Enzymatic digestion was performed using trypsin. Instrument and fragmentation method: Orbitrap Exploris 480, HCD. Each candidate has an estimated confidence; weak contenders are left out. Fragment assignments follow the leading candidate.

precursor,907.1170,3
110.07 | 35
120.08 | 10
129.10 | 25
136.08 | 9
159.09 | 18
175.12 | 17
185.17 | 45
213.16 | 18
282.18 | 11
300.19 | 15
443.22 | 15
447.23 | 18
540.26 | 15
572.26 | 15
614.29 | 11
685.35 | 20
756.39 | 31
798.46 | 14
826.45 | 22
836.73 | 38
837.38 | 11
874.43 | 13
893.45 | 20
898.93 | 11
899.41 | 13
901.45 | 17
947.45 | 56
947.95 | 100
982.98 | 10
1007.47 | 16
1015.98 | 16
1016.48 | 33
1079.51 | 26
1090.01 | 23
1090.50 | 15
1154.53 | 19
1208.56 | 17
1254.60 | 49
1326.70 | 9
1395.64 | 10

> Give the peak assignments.
110.07  imm H
120.08  imm F
159.09  imm W
175.12  y1
185.17  a2
213.16  b2
282.18  b3-H2O
300.19  b3
443.22  y3
447.23  y7^2
540.26  y9^2
572.26  y4
685.35  y5
756.39  y6
798.46  a7
826.45  b7
893.45  y7
898.93  y15^2
901.45  precursor-NH3^3
947.45  y16^2
947.95  y16^2 iso1
1015.98  y17^2
1016.48  y17^2 iso1
1079.51  y9
1208.56  y10

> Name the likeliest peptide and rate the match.
1) VISLEFHPTVMAWEGEHAIEHMR	secure, 99%

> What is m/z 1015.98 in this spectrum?
At m/z 1015.98: y17^2, corresponding to the last 17 residues (HPTVMAWEGEHAIEHMR), charge 2+.